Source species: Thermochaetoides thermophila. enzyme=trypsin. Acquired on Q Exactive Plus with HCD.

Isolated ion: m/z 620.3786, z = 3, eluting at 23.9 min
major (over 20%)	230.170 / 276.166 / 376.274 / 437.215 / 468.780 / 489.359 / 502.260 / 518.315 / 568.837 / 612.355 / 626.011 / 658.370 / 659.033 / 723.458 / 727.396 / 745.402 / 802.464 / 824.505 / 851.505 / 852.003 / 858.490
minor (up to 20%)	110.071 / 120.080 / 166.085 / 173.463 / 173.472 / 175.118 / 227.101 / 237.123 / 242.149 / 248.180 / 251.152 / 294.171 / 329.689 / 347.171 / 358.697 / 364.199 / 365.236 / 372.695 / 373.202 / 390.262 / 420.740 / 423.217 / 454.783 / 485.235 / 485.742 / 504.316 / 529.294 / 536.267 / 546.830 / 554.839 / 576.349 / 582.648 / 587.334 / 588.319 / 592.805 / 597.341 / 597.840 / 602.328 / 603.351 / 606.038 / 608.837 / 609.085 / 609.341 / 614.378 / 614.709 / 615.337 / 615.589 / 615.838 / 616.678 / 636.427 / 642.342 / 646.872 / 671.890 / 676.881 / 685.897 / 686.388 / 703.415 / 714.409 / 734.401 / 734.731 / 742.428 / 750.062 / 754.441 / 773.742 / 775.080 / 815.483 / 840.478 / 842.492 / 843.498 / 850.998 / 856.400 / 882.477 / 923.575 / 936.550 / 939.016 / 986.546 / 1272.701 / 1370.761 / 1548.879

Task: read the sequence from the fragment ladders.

Precursor at m/z 620.3786 and 3+, hence neutral mass 1858.114 Da.

Starting from water plus a proton (19.018), the y series reads from the C-terminus:
y1 376.274: +357.256 = K(+229.16)
y2 489.359: +113.085 = L/I
y3 636.427: +147.068 = F
y4 723.458: +87.031 = S
y5 824.505: +101.047 = T
y6 923.575: +99.070 = V
y 1272.701: +349.126 = possibly W + Y (order not shown)
From: last y ion; to: whole peptide (MH+); difference: 586.42 = K(+229.16) with the terminal +229.16

b series from the N-terminal end, starting value H+ (1.007):
b 936.550: +935.543 = an open gap
b 1370.761: +434.211 = an open gap
Going from the last b ion to the whole peptide (MH+ minus water): 470.35 = possibly K(+229.16) + L/I (order not shown)

Result: (tmt)-K(tmt)(349.126 Da)VTSFLK(tmt), incomplete where a mass is shown. I and L are not distinguished.

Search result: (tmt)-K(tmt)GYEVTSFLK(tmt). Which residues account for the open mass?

349.126 Da is GYE, whose residues add up to 349.127.
Peptide mass: 1858.117 Da (calculated).

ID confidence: almost certain, 99%
Matched peaks: y1 (376.27), y2 (489.36), y3 (636.43), y4 (723.46), y5 (824.51), y6 (923.58), y9 (1272.70), b4 (936.55), b4++ (468.78), b5++ (518.32), b6++ (568.84), b7++ (612.36), b8 (1370.76), b9++ (742.43), b7-H2O++ (603.35), b8-H2O++ (676.88), precursor-H2O+++ (614.38), precursor-NH3+++ (614.71), immonium F (120.08), whole tag (230.17)